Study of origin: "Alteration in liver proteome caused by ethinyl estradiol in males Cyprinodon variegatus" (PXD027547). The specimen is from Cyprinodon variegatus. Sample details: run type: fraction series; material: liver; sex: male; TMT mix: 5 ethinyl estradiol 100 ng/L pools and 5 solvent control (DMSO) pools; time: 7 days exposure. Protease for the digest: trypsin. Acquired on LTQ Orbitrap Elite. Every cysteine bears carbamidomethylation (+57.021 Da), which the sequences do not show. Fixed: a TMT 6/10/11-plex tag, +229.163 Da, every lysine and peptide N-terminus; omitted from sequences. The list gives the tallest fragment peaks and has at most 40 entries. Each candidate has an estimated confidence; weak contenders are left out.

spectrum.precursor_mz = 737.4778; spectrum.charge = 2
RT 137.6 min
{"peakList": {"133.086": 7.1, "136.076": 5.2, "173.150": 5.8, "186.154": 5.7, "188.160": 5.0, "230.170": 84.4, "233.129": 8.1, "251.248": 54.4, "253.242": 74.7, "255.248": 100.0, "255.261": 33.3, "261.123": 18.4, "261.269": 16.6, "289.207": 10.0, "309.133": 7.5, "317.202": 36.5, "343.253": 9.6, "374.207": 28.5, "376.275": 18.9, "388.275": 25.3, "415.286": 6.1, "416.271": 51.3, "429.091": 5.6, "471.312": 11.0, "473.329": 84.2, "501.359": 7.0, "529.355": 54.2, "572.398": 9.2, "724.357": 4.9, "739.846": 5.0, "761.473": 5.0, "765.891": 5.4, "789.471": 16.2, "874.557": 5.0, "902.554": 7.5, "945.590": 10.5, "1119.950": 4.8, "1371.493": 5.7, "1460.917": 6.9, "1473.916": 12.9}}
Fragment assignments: 230.170 (intact tag); 473.329 (y2); 529.355 (b3); 416.271 (b2); 317.202 (b1); 374.207 (internal LPY); 388.275 (a2); 376.275 (y1); 789.471 (b5); 945.590 (y6); 289.207 (a1); 572.398 (y3); 902.554 (b6); 501.359 (a3); 136.076 (Imm-Y); 761.473 (a5); 874.557 (a6)
Putative peptide: SVLPYLVPK
Estimated confidence: 0.99
PTMs: only the fixed ones | Theoretical neutral mass: 1472.9372 Da | Precursor mass error: +2.6 ppm | Intensity explained: 53% | Backbone bonds with an ion: 7 of 8 | Taxon: Cyprinodon variegatus